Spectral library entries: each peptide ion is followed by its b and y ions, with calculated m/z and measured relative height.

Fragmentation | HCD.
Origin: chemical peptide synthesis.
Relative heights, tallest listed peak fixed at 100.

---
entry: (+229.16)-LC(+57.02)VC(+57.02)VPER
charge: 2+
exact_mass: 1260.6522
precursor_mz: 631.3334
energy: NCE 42
x: [175.119,304.162,343.254,401.214,500.283,503.285,602.353,660.313,759.382,762.384,861.452,919.412]
h: [100,3,33,39,11,60,38,9,7,43,9,15]
ion: ["y1","y2","b1","y3","y4","b2","b3","y5","y6","b4","b5","y7"]

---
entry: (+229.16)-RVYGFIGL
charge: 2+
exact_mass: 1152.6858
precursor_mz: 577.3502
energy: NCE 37
x: [132.102,189.123,302.207,353.216,386.271,426.750,483.292,485.340,511.803,648.403,705.424,852.493,965.577,1022.598]
h: [28,53,8,24,13,100,46,3,39,3,22,77,9,9]
ion: ["y1","y2","y3","b4 2+","b1","b5 2+","b6 2+","b2","b7 2+","b3","b4","b5","b6","b7"]

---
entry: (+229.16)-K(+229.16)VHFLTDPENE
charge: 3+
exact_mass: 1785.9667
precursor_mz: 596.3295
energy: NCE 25
x: [148.060,262.103,412.281,485.816,488.199,542.358,650.395,698.921,763.443,820.464]
h: [9,21,2,3,9,8,100,3,71,12]
ion: ["y1","y2","b3 2+","b4 2+","y4","b5 2+","b7 2+","b8 2+","b9 2+","b10 2+"]

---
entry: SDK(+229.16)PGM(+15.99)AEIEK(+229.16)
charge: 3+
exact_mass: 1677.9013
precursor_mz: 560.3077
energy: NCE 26
x: [203.066,280.666,309.705,329.192,357.703,374.226,376.276,409.745,431.221,466.739,483.262,505.318,531.260,560.299,587.802,618.402,652.324,714.398,747.445,818.482,861.434,932.471,965.518,1022.539,1061.513]
h: [1,1,2,1,1,1,11,1,9,9,1,25,23,100,9,21,2,2,9,8,2,1,1,1,2]
ion: ["b2","b3 2+","y3 2+","b4 2+","b5 2+","y4 2+","y1","y5 2+","b6 2+","b7 2+","y6 2+","y2","b8 2+","y8 2+","b9 2+","y3","b10 2+","b5","y4","y5","b6","b7","y6","y7","b8"]

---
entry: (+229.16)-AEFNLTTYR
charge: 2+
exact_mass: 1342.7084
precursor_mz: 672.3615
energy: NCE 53
x: [175.119,301.207,338.182,430.250,439.230,540.278,577.318,653.362,691.361,804.445]
h: [56,51,10,100,4,2,35,1,37,2]
ion: ["y1","b1","y2","b2","y3","y4","b3","y5","b4","b5"]

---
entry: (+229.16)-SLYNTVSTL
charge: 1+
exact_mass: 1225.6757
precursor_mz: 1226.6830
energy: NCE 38
x: [233.150,317.202,430.286,593.350,707.393,808.440,907.509,994.541,1095.588]
h: [2,100,99,64,88,55,15,8,1]
ion: ["y2","b1","b2","b3","b4","b5","b6","b7","b8"]

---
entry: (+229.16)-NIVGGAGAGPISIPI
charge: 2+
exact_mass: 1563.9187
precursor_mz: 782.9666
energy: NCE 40
x: [229.155,344.213,457.297,556.366,613.387,670.409,741.446,798.467,869.504,926.526,1136.662,1223.695]
h: [100,14,27,33,12,24,27,43,43,78,6,4]
ion: ["y2","b1","b2","b3","b4","b5","b6","b7","b8","b9","b11","b12"]

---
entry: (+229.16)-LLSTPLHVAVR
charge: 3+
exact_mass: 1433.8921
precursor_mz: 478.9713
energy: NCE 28
x: [175.119,274.187,291.180,343.254,345.224,347.722,396.248,444.293,446.772,456.338,490.288,496.311,543.370,545.845,546.830,581.352,630.898,644.418,694.436,791.489,854.555]
h: [12,4,100,6,46,4,54,96,4,11,1,49,22,13,3,89,2,77,17,18,51]
ion: ["y1","y2","y5 2+","b1","y3","y6 2+","y7 2+","y4","y8 2+","b2","y9 2+","b7 2+","b3","b8 2+","y10 2+","y5","b10 2+","b4","y6","y7","b6"]

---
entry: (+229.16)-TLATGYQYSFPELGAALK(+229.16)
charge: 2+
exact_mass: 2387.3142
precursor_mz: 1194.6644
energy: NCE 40
x: [331.218,376.276,444.302,489.360,515.339,560.397,616.387,631.434,673.408,688.456,801.540,836.472,930.582,964.530,1027.635,1127.593,1174.703,1214.625,1261.735,1361.694]
h: [100,100,86,49,85,41,39,18,61,44,27,41,6,51,60,21,10,24,8,6]
ion: ["b1","y1","b2","y2","b3","y3","b4","y4","b5","y5","y6","b6","y7","b7","y8","b8","y9","b9","y10","b10"]

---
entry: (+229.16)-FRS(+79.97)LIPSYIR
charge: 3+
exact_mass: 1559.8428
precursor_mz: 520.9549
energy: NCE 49
x: [175.119,267.173,288.203,350.673,377.239,451.266,533.340,538.298,635.351,748.435,861.519]
h: [94,100,12,23,30,12,10,26,89,9,10]
ion: ["y1","b2 2+","y2","b3 2+","b1","y3","b2","y4","y5","y6","y7"]

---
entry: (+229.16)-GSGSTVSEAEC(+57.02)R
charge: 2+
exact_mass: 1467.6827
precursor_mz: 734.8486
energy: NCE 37
x: [175.119,287.192,335.150,374.224,431.245,518.277,535.229,619.325,718.393,751.304,805.425,850.372,934.468,951.420,1005.505,1095.474,1134.548,1182.505]
h: [53,14,100,13,15,17,50,49,43,19,21,7,48,11,36,19,49,20]
ion: ["y1","b1","y2","b2","b3","b4","y4","b5","b6","y6","b7","y7","b8","y8","b9","y10","b10","y11"]

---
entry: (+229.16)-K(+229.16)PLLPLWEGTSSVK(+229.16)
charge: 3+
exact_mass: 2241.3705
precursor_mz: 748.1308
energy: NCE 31
x: [294.218,376.276,399.286,455.828,468.764,475.344,504.355,560.897,561.803,562.376,587.428,649.408,653.936,666.872,718.458,723.414,746.968,750.456,797.492,807.477,828.482,841.008,884.524,910.649,934.058,936.520,1120.786,1122.599,1235.683,1306.865,1332.736,1435.908,1445.820,1655.957]
h: [7,33,17,91,1,18,17,100,6,30,26,39,45,20,84,2,28,21,20,84,3,8,5,48,2,49,20,29,7,5,26,2,2,2]
ion: ["b1 2+","y1","b3 2+","b4 2+","y7 2+","y2","b5 2+","b6 2+","y8 2+","y3","b1","y4","b7 2+","y10 2+","b8 2+","y11 2+","b9 2+","y5","b10 2+","y6","y13 2+","b11 2+","b12 2+","b4","b13 2+","y7","b6","y8","y9","b7","y10","b8","y11","y13"]

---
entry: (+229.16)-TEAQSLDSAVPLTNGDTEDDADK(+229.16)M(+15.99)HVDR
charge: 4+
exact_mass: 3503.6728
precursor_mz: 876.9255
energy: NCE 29
x: [175.119,290.146,331.218,389.214,460.260,515.787,526.273,608.819,659.356,666.332,688.643,723.846,746.388,758.688,838.891,859.472,896.404,924.915,974.499,981.937,1030.567,1032.460,1061.531,1089.003,1132.568,1137.529,1187.063,1216.631,1231.637,1331.657]
h: [20,1,1,1,8,9,5,6,56,5,3,3,54,20,11,15,3,15,20,11,9,20,16,8,57,100,6,6,37,4]
ion: ["y1","y2","b1","y3","b2","y6 2+","y4","y8 2+","b4","y9 2+","y16 3+","y10 2+","b5","y18 3+","y12 2+","b6","y13 2+","y14 2+","b7","y15 2+","y6","y16 2+","b8","y17 2+","b9","y18 2+","y19 2+","y8","b10","y9"]

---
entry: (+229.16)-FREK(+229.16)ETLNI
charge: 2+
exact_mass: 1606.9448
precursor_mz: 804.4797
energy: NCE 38
x: [246.145,377.239,510.324,533.340,574.845,616.364,625.369,662.382,681.911,738.932,946.577,1075.620]
h: [5,5,7,13,41,14,36,16,41,100,7,10]
ion: ["y2","b1","b4 2+","b2","b5 2+","y8 2+","b6 2+","b3","b7 2+","b8 2+","y6","y7"]